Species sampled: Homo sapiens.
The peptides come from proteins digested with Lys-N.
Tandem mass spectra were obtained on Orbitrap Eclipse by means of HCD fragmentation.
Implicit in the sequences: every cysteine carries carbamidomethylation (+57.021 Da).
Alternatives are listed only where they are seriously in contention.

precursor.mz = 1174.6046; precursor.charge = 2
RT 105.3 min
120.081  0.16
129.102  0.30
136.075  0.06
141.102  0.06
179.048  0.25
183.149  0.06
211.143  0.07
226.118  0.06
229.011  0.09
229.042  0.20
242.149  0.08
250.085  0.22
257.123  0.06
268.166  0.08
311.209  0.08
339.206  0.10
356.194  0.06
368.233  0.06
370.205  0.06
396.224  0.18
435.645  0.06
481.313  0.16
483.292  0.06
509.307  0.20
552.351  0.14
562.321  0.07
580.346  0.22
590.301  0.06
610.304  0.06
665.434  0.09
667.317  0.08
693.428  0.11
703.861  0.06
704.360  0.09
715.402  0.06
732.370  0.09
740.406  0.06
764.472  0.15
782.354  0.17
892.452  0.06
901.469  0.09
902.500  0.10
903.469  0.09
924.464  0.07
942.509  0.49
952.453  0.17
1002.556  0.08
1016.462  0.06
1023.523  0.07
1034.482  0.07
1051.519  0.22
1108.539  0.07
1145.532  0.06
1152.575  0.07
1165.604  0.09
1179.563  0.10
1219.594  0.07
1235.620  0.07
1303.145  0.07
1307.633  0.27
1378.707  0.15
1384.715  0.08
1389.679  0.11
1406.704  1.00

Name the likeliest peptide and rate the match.
KNFYGGN[Deamidated]GIVGAQVPLGAGIALAC
Est. probability: 98%

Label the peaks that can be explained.
Imm-F 120.081; Imm-Y 136.075; y1 179.048; internal PL-CO 183.149; internal PL 211.143; b2-NH3 226.118; internal LGA 242.149; y2 250.085; internal GAQ 257.123; internal PLG 268.166; internal VGAQ 356.194; internal AQVP 396.224; internal PLGAGI 509.307; b12²⁺ 590.301; b5 610.304; b6 667.317; b14²⁺ 703.861; b14²⁺+i 704.360; y8 732.370; b7 782.354; b19-H2O²⁺ 892.452; b19²⁺ 901.469; y10 942.509; b9 952.453; a10 1023.523; b10-NH3 1034.482; b10 1051.519; b11 1108.539; precursor-H2O²⁺ 1165.604; b12 1179.563; b13 1307.633; a14 1378.707; b14-NH3 1389.679; b14 1406.704

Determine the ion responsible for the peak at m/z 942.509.
The peak at m/z 942.509 is assigned to y10, which represents the last 10 residues (PLGAGIALAC), charge 1+.

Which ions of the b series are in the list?
b5, b6, b7, b9, b10, b11, b12, b13, b14 and b19.